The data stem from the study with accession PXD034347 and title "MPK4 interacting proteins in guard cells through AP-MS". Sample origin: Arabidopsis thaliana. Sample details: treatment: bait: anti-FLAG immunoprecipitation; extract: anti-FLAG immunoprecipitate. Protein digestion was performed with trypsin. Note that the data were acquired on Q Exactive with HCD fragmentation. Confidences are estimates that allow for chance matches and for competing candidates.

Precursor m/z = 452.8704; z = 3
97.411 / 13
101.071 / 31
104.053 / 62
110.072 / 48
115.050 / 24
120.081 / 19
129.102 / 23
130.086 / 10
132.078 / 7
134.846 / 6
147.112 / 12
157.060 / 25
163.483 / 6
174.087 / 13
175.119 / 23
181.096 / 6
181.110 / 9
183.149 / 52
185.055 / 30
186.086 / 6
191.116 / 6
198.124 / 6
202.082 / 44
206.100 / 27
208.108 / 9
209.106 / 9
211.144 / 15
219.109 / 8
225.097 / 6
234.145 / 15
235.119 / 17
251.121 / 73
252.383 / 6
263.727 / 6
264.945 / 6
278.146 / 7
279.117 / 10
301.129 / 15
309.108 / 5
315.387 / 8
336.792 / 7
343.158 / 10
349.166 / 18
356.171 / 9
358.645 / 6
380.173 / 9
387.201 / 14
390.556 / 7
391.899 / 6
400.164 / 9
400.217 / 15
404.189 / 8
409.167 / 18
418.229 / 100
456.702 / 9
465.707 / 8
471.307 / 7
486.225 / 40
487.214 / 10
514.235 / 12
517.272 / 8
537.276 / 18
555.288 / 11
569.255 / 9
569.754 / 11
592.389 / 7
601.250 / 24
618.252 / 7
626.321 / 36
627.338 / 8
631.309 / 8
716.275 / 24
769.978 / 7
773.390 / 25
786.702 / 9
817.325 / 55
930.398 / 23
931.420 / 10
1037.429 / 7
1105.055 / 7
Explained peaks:
* 817.325 = y6
* 110.072 = immonium H
* 202.082 = b2
* 486.225 = y3
* 101.071 = immonium Q
* 185.055 = b2-NH3
* 716.275 = y5
* 601.250 = y4
* 175.119 = y1
* 930.398 = y7
* 349.166 = y2
* 409.167 = y6++
* 301.129 = y4++
* 174.087 = a2
* 514.235 = y8++
* 569.754 = y9-NH3++
* 343.158 = y8+++
* 569.255 = y9-H2O++
* 456.702 = y7-H2O++
* 400.164 = y6-H2O++
* 465.707 = y7++
* 358.645 = y5++
What it could be:
1) SNQPLTDDHC(pam)R (90%)
Modified residues: propionamide on C10
Theoretical neutral mass: 1355.5888 Da
Precursor mass error: +0.4 ppm
Intensity explained: 35%
Bond coverage: 9 of 10
Observed mass: 1355.589 Da
Order taken from the database: S1-N2